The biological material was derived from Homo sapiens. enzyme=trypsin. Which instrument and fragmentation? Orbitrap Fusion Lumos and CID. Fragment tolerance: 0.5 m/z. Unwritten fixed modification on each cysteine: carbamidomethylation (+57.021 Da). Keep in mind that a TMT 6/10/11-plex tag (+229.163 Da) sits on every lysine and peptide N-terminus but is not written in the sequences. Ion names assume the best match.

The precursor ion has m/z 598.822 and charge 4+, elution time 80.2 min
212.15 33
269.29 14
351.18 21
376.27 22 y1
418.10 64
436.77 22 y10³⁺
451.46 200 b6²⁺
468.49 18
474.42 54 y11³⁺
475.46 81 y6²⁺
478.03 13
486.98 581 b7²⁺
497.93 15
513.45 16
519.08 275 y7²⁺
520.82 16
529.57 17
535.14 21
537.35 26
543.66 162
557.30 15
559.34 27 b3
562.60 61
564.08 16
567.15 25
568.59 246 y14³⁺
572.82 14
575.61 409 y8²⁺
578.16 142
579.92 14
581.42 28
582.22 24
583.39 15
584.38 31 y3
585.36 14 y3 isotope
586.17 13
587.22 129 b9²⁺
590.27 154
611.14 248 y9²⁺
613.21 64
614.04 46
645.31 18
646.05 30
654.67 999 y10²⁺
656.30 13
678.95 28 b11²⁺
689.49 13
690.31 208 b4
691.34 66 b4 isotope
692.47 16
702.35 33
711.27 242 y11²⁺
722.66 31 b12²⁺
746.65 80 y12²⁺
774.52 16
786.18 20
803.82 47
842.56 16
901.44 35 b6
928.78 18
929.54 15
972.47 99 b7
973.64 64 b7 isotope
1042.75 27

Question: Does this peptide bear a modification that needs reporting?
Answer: No.

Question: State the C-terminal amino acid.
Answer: That is lysine (K).

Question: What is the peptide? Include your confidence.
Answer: VDDMPNALSALSDLHAHK, 99%